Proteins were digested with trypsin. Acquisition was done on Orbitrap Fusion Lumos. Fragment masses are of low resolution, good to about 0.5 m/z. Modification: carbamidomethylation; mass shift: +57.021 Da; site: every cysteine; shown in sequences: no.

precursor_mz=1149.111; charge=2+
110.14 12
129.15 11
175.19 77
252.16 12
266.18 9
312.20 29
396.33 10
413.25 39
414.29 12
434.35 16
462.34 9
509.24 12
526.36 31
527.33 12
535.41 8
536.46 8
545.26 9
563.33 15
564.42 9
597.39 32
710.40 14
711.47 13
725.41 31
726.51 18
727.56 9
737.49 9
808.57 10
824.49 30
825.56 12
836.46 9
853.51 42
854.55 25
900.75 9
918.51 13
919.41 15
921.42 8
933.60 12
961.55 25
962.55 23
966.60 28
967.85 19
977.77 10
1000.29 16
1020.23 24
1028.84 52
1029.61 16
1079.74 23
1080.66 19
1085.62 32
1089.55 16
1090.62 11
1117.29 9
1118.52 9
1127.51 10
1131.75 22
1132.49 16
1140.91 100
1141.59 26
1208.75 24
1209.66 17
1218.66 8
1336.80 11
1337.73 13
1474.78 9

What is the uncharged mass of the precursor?
The expression (m/z − 1.00728) × 2 evaluates to 2296.207 Da.

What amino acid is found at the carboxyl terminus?
That is arginine (R).

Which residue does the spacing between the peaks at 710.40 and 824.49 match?
The gap amounts to 114.09; the matching residue is asparagine (N) at residue mass 114.04.

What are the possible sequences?
KLGYTFNHQELLQQALTHR
Certainty: 0.99

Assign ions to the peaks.
110.14 = imm(H) | 175.19 = y1 | 312.20 = y2 | 396.33 = y3-NH3 | 413.25 = y3 | 414.29 = y3 M+1 | 434.35 = a4 | 462.34 = b4 | 509.24 = y4-NH3 | 526.36 = y4 | 527.33 = y4 M+1 | 535.41 = a5 | 563.33 = b5 | 597.39 = y5 | 710.40 = b6 | 725.41 = y6 | 726.51 = y6 M+1 | 737.49 = y12²⁺ | 824.49 = b7 | 825.56 = b7 M+1 | 836.46 = y7-NH3 | 853.51 = y7 | 854.55 = y7 M+1 | 918.51 = y15²⁺ | 933.60 = a8 | 961.55 = b8 | 966.60 = y8 | 1000.29 = y16²⁺ | 1028.84 = y17²⁺ | 1079.74 = y9 | 1080.66 = y9 M+1 | 1089.55 = b9 | 1090.62 = b9 M+1 | 1208.75 = y10 | 1209.66 = y10 M+1 | 1218.66 = b10 | 1336.80 = y11

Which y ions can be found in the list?
y1, y2, y3, y4, y5, y6, y7, y8, y9, y10, y11, y12, y15, y16 and y17.

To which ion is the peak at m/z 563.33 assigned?
m/z: 563.33 | Ion: b5 | Description: the first 5 residues (KLGYT), charge 1+